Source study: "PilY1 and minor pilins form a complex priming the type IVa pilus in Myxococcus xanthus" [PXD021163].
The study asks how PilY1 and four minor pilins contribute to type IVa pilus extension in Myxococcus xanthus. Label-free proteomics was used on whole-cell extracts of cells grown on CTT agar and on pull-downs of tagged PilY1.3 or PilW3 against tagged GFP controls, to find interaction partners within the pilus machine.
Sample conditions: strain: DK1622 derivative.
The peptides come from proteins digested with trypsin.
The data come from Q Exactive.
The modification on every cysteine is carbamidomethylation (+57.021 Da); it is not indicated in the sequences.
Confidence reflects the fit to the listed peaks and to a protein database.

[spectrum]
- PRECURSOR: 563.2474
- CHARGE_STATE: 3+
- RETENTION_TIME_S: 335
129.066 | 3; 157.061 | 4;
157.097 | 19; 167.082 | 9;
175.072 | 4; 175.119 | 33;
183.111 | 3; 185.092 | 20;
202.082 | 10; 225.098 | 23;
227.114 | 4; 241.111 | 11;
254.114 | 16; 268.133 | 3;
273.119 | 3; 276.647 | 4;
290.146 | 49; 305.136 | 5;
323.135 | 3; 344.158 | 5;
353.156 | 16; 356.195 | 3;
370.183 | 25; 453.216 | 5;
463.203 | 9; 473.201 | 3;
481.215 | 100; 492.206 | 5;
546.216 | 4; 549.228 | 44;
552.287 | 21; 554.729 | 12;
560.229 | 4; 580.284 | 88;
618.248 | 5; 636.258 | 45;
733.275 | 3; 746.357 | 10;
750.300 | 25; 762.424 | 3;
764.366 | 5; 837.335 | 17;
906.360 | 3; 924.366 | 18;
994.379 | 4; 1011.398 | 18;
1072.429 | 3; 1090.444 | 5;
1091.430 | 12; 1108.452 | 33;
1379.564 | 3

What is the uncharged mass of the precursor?
It is 1686.720 Da, since (m/z − 1.00728) × 3 gives that value.

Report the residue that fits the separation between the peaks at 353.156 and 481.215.
Observed 128.059, residue mass 128.059, matched to glutamine (Q).

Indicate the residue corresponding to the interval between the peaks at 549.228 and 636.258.
With a residue mass of 87.032, serine (S) matches the gap of 87.030.

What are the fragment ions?
157.061: int SS-H2O, 157.097: int PS-CO, 167.082: int PS-H2O, 175.072: int SS, 175.119: y1, 185.092: int PS, 202.082: int SN, 225.098: b2, 241.111: b4++, 273.119: y2-NH3, 290.146: y2, 344.158: int SQQ, 353.156: b3, 356.195: int QQV, 463.203: b4-H2O, 473.201: int PSSSN, 481.215: b4, 492.206: y4, 546.216: y11-NH3++, 549.228: y5, 552.287: a5, 554.729: y11++, 560.229: int PSSSNS, 580.284: b5, 618.248: y6-H2O, 636.258: y6, 733.275: y7-NH3, 746.357: b7-H2O, 750.300: y7, 764.366: b7, 837.335: y8, 906.360: y9-H2O, 924.366: y9, 994.379: y10-NH3, 1011.398: y10, 1090.444: y11-H2O, 1091.430: y11-NH3, 1108.452: y11

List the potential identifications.
1) HSQQVPSSSNSGSDDR (confidence 0.99)

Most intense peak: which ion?
m/z 481.215: b4, the first 4 residues (HSQQ), charge 1+.

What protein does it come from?
DnaK family protein (MXAN_3474, Q1D6Q3), residues 512 to 527.

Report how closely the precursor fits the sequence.
Calc. m/z 563.2471, error +0.6 ppm.